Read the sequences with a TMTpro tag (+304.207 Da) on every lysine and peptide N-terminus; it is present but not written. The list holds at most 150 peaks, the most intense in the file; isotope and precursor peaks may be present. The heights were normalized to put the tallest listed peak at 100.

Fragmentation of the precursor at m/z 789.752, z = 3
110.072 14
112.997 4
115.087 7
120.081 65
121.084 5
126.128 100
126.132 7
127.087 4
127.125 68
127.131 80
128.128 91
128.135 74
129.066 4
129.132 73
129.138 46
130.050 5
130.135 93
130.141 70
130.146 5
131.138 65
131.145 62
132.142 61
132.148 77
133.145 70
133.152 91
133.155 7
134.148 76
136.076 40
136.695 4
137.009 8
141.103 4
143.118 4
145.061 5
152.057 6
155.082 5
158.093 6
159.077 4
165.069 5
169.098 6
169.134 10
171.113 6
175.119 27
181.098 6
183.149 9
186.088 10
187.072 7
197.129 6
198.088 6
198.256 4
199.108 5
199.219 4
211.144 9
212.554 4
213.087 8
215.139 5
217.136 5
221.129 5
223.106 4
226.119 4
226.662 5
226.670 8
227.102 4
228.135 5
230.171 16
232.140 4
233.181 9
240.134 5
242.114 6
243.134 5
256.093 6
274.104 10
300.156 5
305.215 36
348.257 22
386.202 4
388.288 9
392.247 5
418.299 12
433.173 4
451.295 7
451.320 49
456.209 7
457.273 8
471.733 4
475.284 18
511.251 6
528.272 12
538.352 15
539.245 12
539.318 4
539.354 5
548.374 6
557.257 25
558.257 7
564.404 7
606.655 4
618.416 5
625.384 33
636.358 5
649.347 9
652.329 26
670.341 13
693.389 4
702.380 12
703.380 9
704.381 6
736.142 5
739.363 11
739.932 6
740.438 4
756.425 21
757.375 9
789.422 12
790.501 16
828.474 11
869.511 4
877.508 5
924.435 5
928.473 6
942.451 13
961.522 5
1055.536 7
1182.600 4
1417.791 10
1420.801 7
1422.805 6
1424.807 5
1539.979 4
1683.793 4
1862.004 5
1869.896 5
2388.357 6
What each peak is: y1 (451.320), y2 (538.352), y3 (625.384), y4 (756.425), y5 (869.511), b1 (456.209), b2 (557.257), b3 (670.341), b4 (757.375), b6 (942.451), b7 (1055.536), b2-H2O (539.245), b3-H2O (652.329), b4-H2O (739.363), b6-H2O (924.435), internal SGE-H2O (256.093), internal SGE (274.104), internal GEL (300.156), internal LSAN (386.202), whole tag (305.215), reporter ion (126.128), reporter ion (126.132), reporter ion (127.125), reporter ion (127.131), reporter ion (128.128), reporter ion (128.135), reporter ion (129.132), reporter ion (129.138), reporter ion (130.135), reporter ion (130.141), reporter ion (130.146), reporter ion (131.138), reporter ion (131.145), reporter ion (132.142), reporter ion (132.148), reporter ion (133.145), reporter ion (133.152), reporter ion (133.155), reporter ion (134.148), y2+i (539.354), b2+i (558.257)
Peptide candidates: {"C[Trioxidation]TLSANLVASGELMSSK": "90%"}
Mods: trioxidation on C1
Share of listed intensity explained: 68%
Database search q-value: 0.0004
Source protein: U5 small nuclear ribonucleoprotein 200 kDa helicase (SNRNP200, O75643)
Observed mass: 2366.234 Da

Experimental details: The analysed material came from Homo sapiens. Sample conditions: strain: LNCaP; material: nuclear lysate. enzyme=trypsin. Spectra were acquired by HCD fragmentation; the instrument was Orbitrap Exploris 480.